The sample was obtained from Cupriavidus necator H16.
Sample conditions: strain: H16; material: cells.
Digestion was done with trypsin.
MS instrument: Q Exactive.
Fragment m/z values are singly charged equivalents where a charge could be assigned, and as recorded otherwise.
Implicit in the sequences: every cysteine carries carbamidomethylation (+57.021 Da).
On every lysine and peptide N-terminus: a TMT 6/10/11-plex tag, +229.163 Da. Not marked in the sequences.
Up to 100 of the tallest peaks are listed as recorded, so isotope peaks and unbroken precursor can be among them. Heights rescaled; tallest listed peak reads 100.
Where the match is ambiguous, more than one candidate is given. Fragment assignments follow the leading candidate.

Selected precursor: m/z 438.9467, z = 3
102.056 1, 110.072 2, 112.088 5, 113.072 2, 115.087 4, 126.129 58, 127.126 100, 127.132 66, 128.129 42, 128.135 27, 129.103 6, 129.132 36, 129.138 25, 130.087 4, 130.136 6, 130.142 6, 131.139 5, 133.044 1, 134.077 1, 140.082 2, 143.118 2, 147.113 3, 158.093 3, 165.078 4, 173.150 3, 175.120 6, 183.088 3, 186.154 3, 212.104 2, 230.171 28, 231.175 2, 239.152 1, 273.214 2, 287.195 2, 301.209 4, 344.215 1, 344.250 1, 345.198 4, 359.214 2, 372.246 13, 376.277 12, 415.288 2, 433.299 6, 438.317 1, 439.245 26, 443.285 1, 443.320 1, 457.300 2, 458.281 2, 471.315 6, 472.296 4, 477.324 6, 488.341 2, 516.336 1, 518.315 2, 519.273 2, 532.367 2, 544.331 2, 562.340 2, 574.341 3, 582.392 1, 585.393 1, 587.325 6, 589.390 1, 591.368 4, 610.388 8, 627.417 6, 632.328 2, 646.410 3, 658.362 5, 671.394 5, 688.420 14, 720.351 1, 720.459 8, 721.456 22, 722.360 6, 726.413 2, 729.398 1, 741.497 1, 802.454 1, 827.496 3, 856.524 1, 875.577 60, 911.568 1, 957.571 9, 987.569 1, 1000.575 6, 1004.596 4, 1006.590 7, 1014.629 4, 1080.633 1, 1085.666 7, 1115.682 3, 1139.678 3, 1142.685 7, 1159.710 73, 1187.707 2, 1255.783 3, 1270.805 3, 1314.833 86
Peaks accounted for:
- 376.28: y1 +K
- 477.32: y2 +T
- 591.37: y3 +N
- 688.42: y4 +P
- 472.30: y6^2 +VR
- 1014.63: y7 +A
- 301.21: b1 +A
- 372.25: b2 +A
- 471.32: b3 +V
- 627.42: b4 +R
- 574.34: y3-NH3
- 671.39: y4-NH3
- 827.50: y5-NH3
- 610.39: b4-NH3
- 273.21: a1
- 344.25: a2
- 443.32: a3
- 1314.83: precursor
- 112.09: imm. R-NH3
- 230.17: intact tag
- 126.13: reporter ion
- 127.13: reporter ion
- 127.13: reporter ion
- 128.13: reporter ion
- 128.14: reporter ion
- 129.13: reporter ion
- 129.14: reporter ion
- 130.14: reporter ion
- 130.14: reporter ion
- 131.14: reporter ion
- 231.18: intact tag iso1
Shortlist: {"AAVRPNTK": "99%"}
Formula: C52[13C]8H105N15[15N]2O15 | Monoisotopic mass: 1313.8185 Da | Mass error: -0.2 ppm | Explained intensity: 61% | Backbone bonds with an ion: 7 of 7 | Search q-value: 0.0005 | From protein: O-succinylhomoserine sulfhydrylase (metB, Q0K8I3) | Taxon: Cupriavidus necator | Order not fixed by the main ion series: none